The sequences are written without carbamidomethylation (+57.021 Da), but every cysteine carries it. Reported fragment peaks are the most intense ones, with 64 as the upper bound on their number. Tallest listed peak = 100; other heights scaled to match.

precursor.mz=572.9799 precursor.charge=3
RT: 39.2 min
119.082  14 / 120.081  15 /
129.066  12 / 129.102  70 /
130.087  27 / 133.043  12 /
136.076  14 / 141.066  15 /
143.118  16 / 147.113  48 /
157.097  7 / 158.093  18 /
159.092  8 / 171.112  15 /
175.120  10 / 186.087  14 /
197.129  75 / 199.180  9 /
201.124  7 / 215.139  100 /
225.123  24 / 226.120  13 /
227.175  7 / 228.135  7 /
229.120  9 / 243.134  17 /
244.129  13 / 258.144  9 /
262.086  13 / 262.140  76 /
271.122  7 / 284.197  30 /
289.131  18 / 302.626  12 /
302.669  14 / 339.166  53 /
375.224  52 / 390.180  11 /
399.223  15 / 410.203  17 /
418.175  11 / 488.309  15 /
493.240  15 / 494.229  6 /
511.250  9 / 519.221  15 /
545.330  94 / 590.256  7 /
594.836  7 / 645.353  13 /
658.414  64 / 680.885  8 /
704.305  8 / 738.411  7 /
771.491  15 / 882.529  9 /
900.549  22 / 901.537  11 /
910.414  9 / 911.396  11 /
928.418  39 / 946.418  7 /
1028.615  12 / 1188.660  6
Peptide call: ELNATCKEILGLLDK - 0.99
PTMs: only the fixed ones | Chemical formula: C74H129N19O25S | Theoretical neutral mass: 1715.9128 Da | Precursor error: +3.0 ppm | Explained intensity: 78% | Taxon: Echinococcus multilocularis | Stretches of unproven order: E1-L2
Labelled peaks: 129.102: y1-H2O, 130.087: y1-NH3, 133.043: immonium C(cam), 143.118: int. LG-CO, 147.113: y1, 158.093: int. NA-CO, 171.112: int. LG, 186.087: int. NA, 199.180: int. IL-CO, 201.124: int. LD-CO, 215.139: a2, 225.123: b2-H2O, 227.175: int. IL, 228.135: int. LN, 229.120: int. LD, 243.134: b2, 244.129: y2-H2O, 258.144: int. KE, 262.086: int. TC, 262.140: y2, 284.197: int. ILG, 289.131: int. CK, 339.166: b3-H2O, 375.224: y3, 390.180: int. TCK, 399.223: int. GLLD, 410.203: b4-H2O, 418.175: int. CKE, 488.309: y4, 511.250: b5-H2O, 519.221: int. TCKE, 545.330: y5, 594.836: y10++, 645.353: y11++, 658.414: y6, 680.885: y12++, 771.491: y7, 882.529: y8-H2O, 900.549: y8, 928.418: b8-H2O, 946.418: b8, 1028.615: y9, 1188.660: y10

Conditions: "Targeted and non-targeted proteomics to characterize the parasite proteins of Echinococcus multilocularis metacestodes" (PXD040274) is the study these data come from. The sample was obtained from Echinococcus multilocularis. Sample details: material: metacestode vesicle tissue; method: nanoLC C18, Q Exactive, data-dependent label-free. The peptides result from digestion with trypsin. Acquired with HCD fragmentation.